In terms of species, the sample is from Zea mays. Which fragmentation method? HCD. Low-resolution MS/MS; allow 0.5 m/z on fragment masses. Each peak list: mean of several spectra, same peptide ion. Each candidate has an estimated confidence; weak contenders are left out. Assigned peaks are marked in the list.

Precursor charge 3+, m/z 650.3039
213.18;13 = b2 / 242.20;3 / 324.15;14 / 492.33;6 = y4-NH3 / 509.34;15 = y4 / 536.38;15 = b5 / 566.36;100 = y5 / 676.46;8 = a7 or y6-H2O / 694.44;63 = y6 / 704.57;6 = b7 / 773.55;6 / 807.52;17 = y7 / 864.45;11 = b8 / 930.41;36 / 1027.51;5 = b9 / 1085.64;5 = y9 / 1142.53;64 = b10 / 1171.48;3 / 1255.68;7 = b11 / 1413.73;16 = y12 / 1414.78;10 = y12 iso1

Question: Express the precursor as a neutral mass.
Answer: Subtract 1.00728 from the m/z and multiply the result by 3: 1947.890 Da.

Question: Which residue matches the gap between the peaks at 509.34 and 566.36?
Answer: Gap of 57.02 observed, consistent with residue mass 57.02 for glycine (G).

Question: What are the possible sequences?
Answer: LVADHPAC(cam)YDIQGGYNR
Reliability: 99%

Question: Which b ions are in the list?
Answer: b2, b5, b7, b8, b9, b10 and b11.

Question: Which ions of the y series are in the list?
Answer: y4, y5, y6, y7, y9 and y12.

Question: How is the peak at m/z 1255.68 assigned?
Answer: m/z 1255.68 is assigned as b11, that is, the first 11 residues (LVADHPACYDI), charge 1+.